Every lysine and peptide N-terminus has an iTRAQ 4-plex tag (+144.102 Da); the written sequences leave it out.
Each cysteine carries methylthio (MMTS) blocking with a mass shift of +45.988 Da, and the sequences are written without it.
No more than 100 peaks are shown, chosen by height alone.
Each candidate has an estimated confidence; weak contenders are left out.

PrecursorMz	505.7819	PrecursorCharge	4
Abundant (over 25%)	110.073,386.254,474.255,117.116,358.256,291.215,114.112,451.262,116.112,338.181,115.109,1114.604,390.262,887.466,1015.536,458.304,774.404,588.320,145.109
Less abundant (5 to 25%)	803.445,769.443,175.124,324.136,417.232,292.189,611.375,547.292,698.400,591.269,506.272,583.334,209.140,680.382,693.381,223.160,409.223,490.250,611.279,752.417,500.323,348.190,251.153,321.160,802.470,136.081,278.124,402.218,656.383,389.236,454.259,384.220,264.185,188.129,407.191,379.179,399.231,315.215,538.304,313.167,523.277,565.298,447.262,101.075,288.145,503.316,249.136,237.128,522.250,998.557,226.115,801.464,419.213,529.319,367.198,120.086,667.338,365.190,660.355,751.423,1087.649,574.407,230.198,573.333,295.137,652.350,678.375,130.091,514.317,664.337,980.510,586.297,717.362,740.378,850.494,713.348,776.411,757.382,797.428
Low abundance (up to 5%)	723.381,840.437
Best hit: IGAPQSAHVQLGEHIYR
Confidence: 0.99
Mods: only the fixed ones
Matched intensity: 46%
Bond coverage: 13 of 16
Organism: Acidithiobacillus ferrooxidans
Order taken from the database: I1-G2, P4-Q5, Y16-R17
Peak assignments: 338.18 = y2+, 451.26 = y3+, 588.32 = y4+, 717.36 = y5+, 774.40 = y6+, 887.47 = y7+, 1015.54 = y8+, 1114.60 = y9+, 315.22 = b2+, 386.25 = b3+, 611.38 = b5+, 698.40 = b6+, 769.44 = b7+, 321.16 = y2-NH3+, 379.18 = y6-NH3++, 680.38 = b6-H2O+, 751.42 = b7-H2O+, 752.42 = b7-NH3+, 776.41 = b14-H2O++, 230.20 = a1+, 358.26 = a3+, 110.07 = immonium H, 145.11 = whole tag, 114.11 = reporter ion, 115.11 = reporter ion, 116.11 = reporter ion, 117.12 = reporter ion

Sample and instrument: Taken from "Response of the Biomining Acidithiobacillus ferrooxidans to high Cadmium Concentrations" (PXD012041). The sample is from Acidithiobacillus ferrooxidans ATCC 53993. Recorded for this sample: strain: ATCC 53993; material: cells; itraq mix: control (114), adapted to 100 mM CdSO4 (115), 60 min shock in 75 mM CdSO4 (116). Enzymatic digestion was performed using trypsin. Instrument = TripleTOF 5600.